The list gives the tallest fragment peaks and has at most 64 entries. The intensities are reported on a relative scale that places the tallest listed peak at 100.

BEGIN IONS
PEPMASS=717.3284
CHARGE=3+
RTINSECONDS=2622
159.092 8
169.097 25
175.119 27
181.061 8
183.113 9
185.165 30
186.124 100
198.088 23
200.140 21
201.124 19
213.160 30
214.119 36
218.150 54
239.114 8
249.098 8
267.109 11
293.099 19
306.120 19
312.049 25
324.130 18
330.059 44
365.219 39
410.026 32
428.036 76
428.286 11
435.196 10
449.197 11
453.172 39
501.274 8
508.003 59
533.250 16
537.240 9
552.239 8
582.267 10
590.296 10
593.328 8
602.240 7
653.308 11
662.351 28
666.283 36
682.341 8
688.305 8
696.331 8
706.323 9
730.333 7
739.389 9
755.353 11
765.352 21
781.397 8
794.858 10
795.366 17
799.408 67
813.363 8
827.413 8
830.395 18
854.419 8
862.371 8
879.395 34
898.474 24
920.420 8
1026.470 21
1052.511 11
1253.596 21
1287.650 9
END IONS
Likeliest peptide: NVGEHEVNFQVHS(ph)EVFAK (confidence 99%)
Mass error: +0.2 ppm; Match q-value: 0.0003; Species: Klebsiella pneumoniae; Measured neutral mass: 2148.963 Da; Order not fixed by the main ion series: N1-V2, G3-H5, Q10-V11, H12-S13, E14-V15, A17-K18
Assigned peaks:
- 186.124: a2
- 799.408: y7-H3PO4
- 218.150: y2
- 453.172: int GEHE
- 365.219: y3
- 214.119: b2
- 666.283: b6
- 879.395: b8
- 662.351: y6-H3PO4
- 898.474: y8-H3PO4
- 200.140: y2-H2O
- 1026.470: b9
- 765.352: b7
- 1253.596: b11
- 201.124: y2-NH3
- 306.120: int GEH-H2O
- 324.130: int GEH
- 795.366: b14-H3PO4 2+ M+1
- 267.109: int EH
- 449.197: y7 2+
- 794.858: b14-H3PO4 2+
- 537.240: b5
- 1287.650: y11-H3PO4
- 183.113: y3 2+
- 249.098: int EH-H2O
- 862.371: b8-NH3
- 593.328: y5
- 239.114: int EH-CO
- 730.333: b13-H3PO4 2+

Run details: Organism of origin: Klebsiella pneumoniae. The sample: extract: phosphopeptide enrichment. Digestion of the proteins employed trypsin. Run on TripleTOF 5600.